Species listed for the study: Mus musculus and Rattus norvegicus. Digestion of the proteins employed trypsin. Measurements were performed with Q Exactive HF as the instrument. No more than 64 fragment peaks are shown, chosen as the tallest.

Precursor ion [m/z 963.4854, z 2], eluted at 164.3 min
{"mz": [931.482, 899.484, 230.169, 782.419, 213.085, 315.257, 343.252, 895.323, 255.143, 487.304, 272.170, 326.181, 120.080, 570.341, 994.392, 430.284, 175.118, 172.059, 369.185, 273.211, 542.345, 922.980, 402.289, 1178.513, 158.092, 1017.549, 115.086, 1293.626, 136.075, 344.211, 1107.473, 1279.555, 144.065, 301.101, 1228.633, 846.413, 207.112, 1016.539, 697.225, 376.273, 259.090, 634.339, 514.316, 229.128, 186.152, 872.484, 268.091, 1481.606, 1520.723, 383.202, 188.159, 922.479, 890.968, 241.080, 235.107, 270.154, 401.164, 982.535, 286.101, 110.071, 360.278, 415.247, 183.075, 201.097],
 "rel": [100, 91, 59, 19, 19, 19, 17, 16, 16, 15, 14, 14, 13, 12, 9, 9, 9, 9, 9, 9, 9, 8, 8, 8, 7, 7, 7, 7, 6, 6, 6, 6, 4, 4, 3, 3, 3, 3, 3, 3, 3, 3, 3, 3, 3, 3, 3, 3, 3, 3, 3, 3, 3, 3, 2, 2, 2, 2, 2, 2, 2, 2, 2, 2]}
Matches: {"[TMT6plex]-LSGM[Oxidation]PDLSLSFM[Oxidation]NPR": "99%"}
Elemental formula: C80[13C]4H137N20[15N]O26S2; Theoretical neutral mass: 1924.9590 Da; Precursor neutral mass: 1924.956 Da; Order taken from the database: P5-D6, L7-N13
What each peak is: 931.482 -> parent-CH4SO++, 230.169 -> tag ion, 782.419 -> b6-CH4SO, 315.257 -> a1, 343.252 -> b1, 255.143 -> y2-NH3, 487.304 -> b3, 272.170 -> y2, 120.080 -> F immonium, 570.341 -> b4-CH4SO, 430.284 -> b2, 175.118 -> y1, 369.185 -> y3-NH3, 402.289 -> a2, 158.092 -> y1-NH3, 1228.633 -> b10-H2O, 846.413 -> b6, 1016.539 -> y9-CH4SO, 634.339 -> b4, 982.535 -> b8-CH4SO